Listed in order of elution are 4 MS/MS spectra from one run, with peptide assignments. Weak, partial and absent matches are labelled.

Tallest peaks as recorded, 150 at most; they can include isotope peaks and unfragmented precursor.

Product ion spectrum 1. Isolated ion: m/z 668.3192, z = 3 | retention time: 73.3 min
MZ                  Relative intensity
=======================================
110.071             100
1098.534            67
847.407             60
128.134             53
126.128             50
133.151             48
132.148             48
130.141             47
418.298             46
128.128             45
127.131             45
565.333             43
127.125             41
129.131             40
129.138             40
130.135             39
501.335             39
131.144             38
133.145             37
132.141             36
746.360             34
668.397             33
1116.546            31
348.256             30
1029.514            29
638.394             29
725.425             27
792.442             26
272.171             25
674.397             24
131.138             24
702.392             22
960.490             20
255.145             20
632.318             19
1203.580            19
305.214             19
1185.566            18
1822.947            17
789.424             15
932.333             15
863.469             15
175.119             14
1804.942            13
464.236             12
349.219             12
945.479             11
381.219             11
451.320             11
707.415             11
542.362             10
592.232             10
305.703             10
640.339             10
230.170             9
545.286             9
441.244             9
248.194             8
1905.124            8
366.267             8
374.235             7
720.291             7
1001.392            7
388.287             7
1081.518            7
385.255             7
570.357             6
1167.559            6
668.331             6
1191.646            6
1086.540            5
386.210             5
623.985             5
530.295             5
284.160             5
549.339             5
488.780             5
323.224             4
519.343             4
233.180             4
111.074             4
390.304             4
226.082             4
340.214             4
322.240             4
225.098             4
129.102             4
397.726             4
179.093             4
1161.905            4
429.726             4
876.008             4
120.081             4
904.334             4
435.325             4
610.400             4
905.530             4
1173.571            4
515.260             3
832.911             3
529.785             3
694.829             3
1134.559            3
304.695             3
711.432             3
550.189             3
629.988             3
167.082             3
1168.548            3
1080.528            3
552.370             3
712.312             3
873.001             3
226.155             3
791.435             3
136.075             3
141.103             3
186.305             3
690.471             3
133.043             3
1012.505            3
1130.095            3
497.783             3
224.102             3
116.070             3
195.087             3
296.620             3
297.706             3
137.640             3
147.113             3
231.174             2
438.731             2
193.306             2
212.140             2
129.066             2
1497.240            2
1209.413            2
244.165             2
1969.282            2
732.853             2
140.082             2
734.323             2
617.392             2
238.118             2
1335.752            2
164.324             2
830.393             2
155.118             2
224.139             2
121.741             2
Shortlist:
1) [+304.2071]-LM[+15.9949]HSSS[+79.9663]LTNSC[+57.0215]IPR (75%)
2) [+304.2071]-LM[+15.9949]HSS[+79.9663]SLTNSC[+57.0215]IPR (20%)
3) [+304.2071]-LM[+15.9949]HS[+79.9663]SSLTNSC[+57.0215]IPR (5%)
The doubt is over which residue is modified.
Precursor neutral mass: 2001.936 Da
Fragment ions, taking the likeliest candidate: 110.071: immonium H, 847.407: y7, 128.134: tag reporter, 126.128: tag reporter, 133.151: tag reporter, 132.148: tag reporter, 130.141: tag reporter, 418.298: b1, 128.128: tag reporter, 127.131: tag reporter, 565.333: b2, 127.125: tag reporter, 129.131: tag reporter, 129.138: tag reporter, 130.135: tag reporter, 501.335: b2-CH4SO, 131.144: tag reporter, 133.145: tag reporter, 132.141: tag reporter, 746.360: y6, 1116.546: y10-H3PO4, 1029.514: y9-H3PO4, 638.394: b3-CH4SO, 725.425: b4-CH4SO, 272.171: y2, 674.397: a3, 131.138: tag reporter, 702.392: b3, 960.490: y8, 255.145: y2-NH3, 632.318: y5, 1203.580: y11-H3PO4, 305.214: tag ion, 789.424: b4, 175.119: y1, 945.479: b6-H3PO4, 545.286: y4, 385.255: y3, 386.210: b4-H2O(2+), 111.074: immonium H 13C, 390.304: a1, 225.098: internal-HS, 429.726: b5-H2O(2+), 515.260: y9-H3PO4(2+), 529.785: b7-H3PO4(2+), 133.043: immonium C(cam), 438.731: b5(2+)

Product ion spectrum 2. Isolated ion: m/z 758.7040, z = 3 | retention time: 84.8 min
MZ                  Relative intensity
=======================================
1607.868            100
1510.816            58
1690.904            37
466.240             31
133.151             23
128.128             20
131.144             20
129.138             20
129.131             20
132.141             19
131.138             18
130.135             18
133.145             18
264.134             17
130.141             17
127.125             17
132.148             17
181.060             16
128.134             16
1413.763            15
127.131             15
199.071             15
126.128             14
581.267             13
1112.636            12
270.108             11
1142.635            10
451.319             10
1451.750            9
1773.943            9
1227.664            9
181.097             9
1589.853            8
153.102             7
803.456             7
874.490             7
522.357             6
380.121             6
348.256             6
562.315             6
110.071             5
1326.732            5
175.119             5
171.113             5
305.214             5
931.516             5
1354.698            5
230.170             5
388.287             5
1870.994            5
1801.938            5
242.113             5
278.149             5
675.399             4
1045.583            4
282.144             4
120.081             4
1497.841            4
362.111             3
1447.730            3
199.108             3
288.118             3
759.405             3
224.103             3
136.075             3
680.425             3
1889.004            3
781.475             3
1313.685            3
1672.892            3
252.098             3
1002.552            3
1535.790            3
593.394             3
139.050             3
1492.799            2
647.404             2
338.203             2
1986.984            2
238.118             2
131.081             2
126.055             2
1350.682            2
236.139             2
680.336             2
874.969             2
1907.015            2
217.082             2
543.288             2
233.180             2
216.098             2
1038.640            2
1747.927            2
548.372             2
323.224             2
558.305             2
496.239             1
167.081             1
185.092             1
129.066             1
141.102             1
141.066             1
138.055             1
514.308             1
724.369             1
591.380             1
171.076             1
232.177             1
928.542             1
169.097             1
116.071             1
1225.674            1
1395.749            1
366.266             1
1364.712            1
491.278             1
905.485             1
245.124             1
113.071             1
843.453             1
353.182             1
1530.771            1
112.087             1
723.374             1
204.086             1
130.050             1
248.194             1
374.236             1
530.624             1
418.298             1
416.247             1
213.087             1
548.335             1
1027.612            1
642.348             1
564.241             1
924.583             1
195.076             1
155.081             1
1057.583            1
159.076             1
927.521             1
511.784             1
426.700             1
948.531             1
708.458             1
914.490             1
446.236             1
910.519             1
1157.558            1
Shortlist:
1) [+42.0106]-SS[+79.9663]APTTPPSVDK[+304.2071]VDGFSR (35%)
2) [+42.0106]-SSAPTT[+79.9663]PPSVDK[+304.2071]VDGFSR (25%)
3) [+42.0106]-S[+79.9663]SAPTTPPSVDK[+304.2071]VDGFSR (20%)
4) [+42.0106]-SSAPT[+79.9663]TPPSVDK[+304.2071]VDGFSR (15%)
The doubt is over which residue is modified.
Precursor neutral mass: 2273.090 Da
Fragment ions, taking the likeliest candidate: 1607.868: y12, 1510.816: y11, 1690.904: y13-H2O, 466.240: y4, 133.151: tag reporter, 128.128: tag reporter, 131.144: tag reporter, 129.138: tag reporter, 129.131: tag reporter, 132.141: tag reporter, 131.138: tag reporter, 130.135: tag reporter, 133.145: tag reporter, 264.134: internal-PPS-H2O, 130.141: tag reporter, 127.125: tag reporter, 132.148: tag reporter, 128.134: tag reporter, 1413.763: y10, 127.131: tag reporter, 199.071: b2-H3PO4, 126.128: tag reporter, 581.267: y5, 1112.636: y7, 270.108: b3-H3PO4, 1227.664: y8, 181.097: internal-PT-H2O, 1589.853: y12-H2O, 1326.732: y9, 175.119: y1, 171.113: internal-PT-CO, 305.214: tag ion, 282.144: internal-PPS, 120.081: immonium F, 199.108: internal-PT, 1889.004: y15-H2O, 1492.799: y11-H2O, 647.404: internal-VDK[+304.2071], 680.336: y6, 1907.015: y15, 496.239: internal-PPSVD, 167.081: internal-PS-H2O, 185.092: internal-PS, 141.102: internal-AP-CO, 928.542: internal-PPSVDK[+304.2071], 169.097: internal-AP, 1395.749: y10-H2O, 905.485: y14(2+), 245.124: y2-NH3, 112.087: immonium R-NH3, 548.335: internal-DK[+304.2071], 564.241: y5-NH3

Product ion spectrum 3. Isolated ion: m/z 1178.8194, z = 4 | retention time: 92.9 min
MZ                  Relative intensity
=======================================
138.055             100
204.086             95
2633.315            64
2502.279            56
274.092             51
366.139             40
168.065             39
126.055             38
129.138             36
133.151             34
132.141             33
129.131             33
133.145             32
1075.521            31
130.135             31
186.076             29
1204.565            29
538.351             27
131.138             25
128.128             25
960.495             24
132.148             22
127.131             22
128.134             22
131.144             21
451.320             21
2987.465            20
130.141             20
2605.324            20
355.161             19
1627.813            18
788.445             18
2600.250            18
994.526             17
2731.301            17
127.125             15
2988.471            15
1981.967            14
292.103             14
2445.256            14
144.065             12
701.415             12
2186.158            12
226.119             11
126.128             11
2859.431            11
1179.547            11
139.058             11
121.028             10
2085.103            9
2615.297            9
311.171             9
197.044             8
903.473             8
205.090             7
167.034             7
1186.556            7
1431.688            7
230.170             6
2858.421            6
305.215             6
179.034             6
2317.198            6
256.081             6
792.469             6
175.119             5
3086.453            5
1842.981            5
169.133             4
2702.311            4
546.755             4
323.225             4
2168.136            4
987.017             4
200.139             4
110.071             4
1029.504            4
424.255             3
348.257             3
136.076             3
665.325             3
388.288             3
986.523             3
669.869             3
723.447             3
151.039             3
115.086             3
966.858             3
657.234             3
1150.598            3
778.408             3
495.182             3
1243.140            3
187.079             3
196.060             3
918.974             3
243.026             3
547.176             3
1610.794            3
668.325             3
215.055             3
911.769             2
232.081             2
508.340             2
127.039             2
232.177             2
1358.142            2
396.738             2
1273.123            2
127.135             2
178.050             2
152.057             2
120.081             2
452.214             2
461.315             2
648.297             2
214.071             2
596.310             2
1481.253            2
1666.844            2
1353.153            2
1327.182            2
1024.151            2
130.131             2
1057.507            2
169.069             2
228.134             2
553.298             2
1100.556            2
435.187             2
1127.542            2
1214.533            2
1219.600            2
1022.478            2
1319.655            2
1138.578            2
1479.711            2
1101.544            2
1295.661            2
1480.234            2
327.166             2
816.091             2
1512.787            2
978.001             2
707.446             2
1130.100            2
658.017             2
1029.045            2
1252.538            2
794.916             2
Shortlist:
1) [+304.2071]-RYVS[+79.9663]SDGTEK[+304.2071]EEITMQGMPQEPVNIEDGDSYSK[+304.2071] (95%)
Precursor neutral mass: 4711.248 Da
Order not fixed by the main ion series: Y2-V3, S4-D6, G7-G17, P19-E21, P22-V23, N24-I25
Fragment ions: 2633.315: b18-H3PO4, 2502.279: b17-H3PO4, 129.138: tag reporter, 133.151: tag reporter, 132.141: tag reporter, 129.131: tag reporter, 133.145: tag reporter, 1075.521: y7, 130.135: tag reporter, 1204.565: y8, 538.351: y2, 131.138: tag reporter, 128.128: tag reporter, 960.495: y6, 132.148: tag reporter, 127.131: tag reporter, 128.134: tag reporter, 131.144: tag reporter, 451.320: y1, 2987.465: b21-H3PO4, 130.141: tag reporter, 355.161: internal-PQE, 1627.813: y12, 788.445: y4, 2600.250: b17, 994.526: b6-H3PO4, 2731.301: b18, 127.125: tag reporter, 2988.471: b21-H3PO4 13C, 1981.967: y15, 2445.256: b16-H3PO4, 701.415: y3, 2186.158: b14-H3PO4, 226.119: internal-PQ, 126.128: tag reporter, 2859.431: b20-H3PO4 13C, 2085.103: b13-H3PO4, 311.171: internal-PVN, 903.473: y5, 1186.556: y8-H2O, 1431.688: y10, 2858.421: b20-H3PO4, 305.215: tag ion, 2317.198: b15-H3PO4, 792.469: b4-H3PO4, 1842.981: b11-H3PO4, 546.755: b6(2+), 987.017: b12-H3PO4(2+) 13C, 200.139: internal-NI-CO, 424.255: internal-PVNI, 136.076: immonium Y, 665.325: internal-PQEPVN, 986.523: b12-H3PO4(2+), 723.447: b3, 1610.794: y12-NH3, 668.325: internal-PVNIED, 396.738: b4-H3PO4(2+), 127.135: tag reporter, 452.214: internal-PQEP, 461.315: b1, 130.131: tag reporter, 1057.507: y7-H2O, 228.134: internal-NI, 553.298: internal-PVNIE

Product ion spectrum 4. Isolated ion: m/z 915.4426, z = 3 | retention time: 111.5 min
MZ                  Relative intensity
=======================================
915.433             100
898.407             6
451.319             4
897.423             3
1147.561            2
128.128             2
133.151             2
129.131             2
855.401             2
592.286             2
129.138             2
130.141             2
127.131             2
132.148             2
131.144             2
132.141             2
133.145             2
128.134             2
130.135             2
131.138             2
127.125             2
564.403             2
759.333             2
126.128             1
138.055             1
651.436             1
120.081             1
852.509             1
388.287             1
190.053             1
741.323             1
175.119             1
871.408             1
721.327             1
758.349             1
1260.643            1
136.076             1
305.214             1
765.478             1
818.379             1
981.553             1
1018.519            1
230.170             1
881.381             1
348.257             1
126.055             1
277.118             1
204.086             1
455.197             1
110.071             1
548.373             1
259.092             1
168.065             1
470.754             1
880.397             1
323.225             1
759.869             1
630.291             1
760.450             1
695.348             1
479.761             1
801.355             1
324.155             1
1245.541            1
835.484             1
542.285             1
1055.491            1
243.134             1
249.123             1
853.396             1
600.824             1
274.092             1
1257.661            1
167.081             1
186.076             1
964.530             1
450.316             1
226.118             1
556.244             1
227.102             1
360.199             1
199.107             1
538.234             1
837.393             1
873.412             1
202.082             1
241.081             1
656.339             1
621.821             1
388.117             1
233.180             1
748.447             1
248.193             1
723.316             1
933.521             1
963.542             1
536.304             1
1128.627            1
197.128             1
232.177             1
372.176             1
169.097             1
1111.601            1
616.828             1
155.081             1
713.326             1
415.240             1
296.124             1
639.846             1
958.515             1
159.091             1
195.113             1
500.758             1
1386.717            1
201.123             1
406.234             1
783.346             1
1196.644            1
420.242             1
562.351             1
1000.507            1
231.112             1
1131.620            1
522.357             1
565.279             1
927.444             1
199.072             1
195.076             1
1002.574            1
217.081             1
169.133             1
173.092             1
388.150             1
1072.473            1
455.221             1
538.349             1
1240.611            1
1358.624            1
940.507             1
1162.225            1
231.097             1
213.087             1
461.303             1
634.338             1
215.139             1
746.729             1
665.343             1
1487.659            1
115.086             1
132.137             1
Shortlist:
1) [+42.0106]-M[+15.9949]ES[+79.9663]PTK[+304.2071]EIEEFESNSLK[+304.2071] (90%)
2) [+42.0106]-M[+15.9949]ESPT[+79.9663]K[+304.2071]EIEEFESNSLK[+304.2071] (5%)
The doubt is over which residue is modified.
Precursor neutral mass: 2743.306 Da
Order not fixed by the main ion series: E2-E7
Fragment ions, taking the likeliest candidate: 451.319: y1, 1147.561: b7-H3PO4, 128.128: tag reporter, 133.151: tag reporter, 129.131: tag reporter, 129.138: tag reporter, 130.141: tag reporter, 127.131: tag reporter, 132.148: tag reporter, 131.144: tag reporter, 132.141: tag reporter, 133.145: tag reporter, 128.134: tag reporter, 130.135: tag reporter, 131.138: tag reporter, 127.125: tag reporter, 564.403: y2, 126.128: tag reporter, 651.436: y3, 120.081: immonium F, 852.509: y5, 190.053: b1, 1260.643: b8-H3PO4, 305.214: tag ion, 765.478: y4, 981.553: y6, 1018.519: b6-H3PO4, 759.869: b10-H3PO4(2+), 760.450: internal-PTK[+304.2071]E, 695.348: b9-H3PO4(2+), 1245.541: b7, 835.484: y5-NH3, 1257.661: y8, 964.530: y6-NH3, 388.117: b3-H3PO4, 748.447: y4-NH3, 963.542: y6-H2O, 1128.627: y7, 372.176: internal-EIE, 1111.601: y7-NH3, 1386.717: y9, 1002.574: internal-PTK[+304.2071]EIE, 1358.624: b8, 1487.659: b9, 132.137: tag reporter

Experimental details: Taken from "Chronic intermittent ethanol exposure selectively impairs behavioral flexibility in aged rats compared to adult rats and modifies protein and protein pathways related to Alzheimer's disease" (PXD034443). This sample is of Rattus norvegicus origin. Proteolysis was carried out with trypsin. The instrument was Q Exactive HF.